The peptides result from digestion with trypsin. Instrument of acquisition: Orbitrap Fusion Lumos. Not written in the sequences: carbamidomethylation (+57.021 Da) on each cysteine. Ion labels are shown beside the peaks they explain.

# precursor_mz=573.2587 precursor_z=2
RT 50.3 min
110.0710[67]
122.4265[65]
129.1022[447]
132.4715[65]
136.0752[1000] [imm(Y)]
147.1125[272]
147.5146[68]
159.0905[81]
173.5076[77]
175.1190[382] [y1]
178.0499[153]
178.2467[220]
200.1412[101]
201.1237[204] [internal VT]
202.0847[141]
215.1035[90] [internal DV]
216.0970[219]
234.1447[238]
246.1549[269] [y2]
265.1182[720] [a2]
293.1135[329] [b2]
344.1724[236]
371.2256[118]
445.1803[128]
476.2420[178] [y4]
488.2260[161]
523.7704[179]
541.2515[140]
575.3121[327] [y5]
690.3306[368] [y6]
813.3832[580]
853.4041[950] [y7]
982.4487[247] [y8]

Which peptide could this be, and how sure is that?
YEYDVTEAR (secure)

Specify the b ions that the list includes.
b2.